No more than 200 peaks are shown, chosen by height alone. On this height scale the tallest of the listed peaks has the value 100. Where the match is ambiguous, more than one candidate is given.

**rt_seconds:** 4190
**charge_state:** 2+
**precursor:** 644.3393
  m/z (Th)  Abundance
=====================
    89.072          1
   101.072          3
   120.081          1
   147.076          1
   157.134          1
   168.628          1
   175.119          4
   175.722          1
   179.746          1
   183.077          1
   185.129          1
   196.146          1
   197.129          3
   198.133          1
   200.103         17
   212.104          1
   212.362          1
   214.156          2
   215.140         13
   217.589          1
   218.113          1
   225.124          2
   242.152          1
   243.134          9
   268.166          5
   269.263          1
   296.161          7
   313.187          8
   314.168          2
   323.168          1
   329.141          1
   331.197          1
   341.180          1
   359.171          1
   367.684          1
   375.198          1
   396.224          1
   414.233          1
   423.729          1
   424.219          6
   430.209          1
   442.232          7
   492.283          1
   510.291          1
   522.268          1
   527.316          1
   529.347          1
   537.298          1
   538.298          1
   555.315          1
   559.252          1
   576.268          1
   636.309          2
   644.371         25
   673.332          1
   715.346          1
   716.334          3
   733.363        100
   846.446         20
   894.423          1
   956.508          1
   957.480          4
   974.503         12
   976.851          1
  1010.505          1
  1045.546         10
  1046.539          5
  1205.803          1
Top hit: ELAQIPNFAER (confidence 99%)
Calculated mass: 1286.6619 Da; Mass error: +1.7 ppm; Cleavages seen: 8 of 10; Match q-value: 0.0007; From protein: Formin-1 (FMN1, Q68DA7); Position in protein: 1130-1140; Taxon: Homo sapiens; Measured neutral mass: 1286.664 Da
Marked peaks: 733.363: y6; 846.446: y7; 200.103: AQ internal; 215.140: a2; 974.503: y8; 1045.546: y9; 243.134: b2; 313.187: LAQ internal; 442.232: b4; 296.161: b3-H2O; 424.219: b4-H2O; 175.119: y1; 957.480: y8-NH3; 716.334: y6-NH3; 101.072: Imm-Q; 225.124: b2-H2O; 314.168: b3; 214.156: QI-CO internal; 636.309: y5; 375.198: y3; 359.171: PNF internal; 555.315: b5; 537.298: b5-H2O; 715.346: y6-H2O; 522.268: y4; 527.316: a5; 212.104: PN internal; 242.152: QI internal; 414.233: a4; 956.508: y8-H2O; 423.729: y7^2; 559.252: PNFAE internal; 120.081: Imm-F; 430.209: PNFA internal; 157.134: LA-CO internal; 185.129: LA internal; 538.298: b5-H2O iso1

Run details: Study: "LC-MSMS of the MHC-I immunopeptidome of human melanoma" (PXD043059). Species of origin: Homo sapiens. Sample details: extract: MHC class I immunoprecipitated peptides. No protease was used to prepare these peptides. Mass spectrometer used: orbitrap.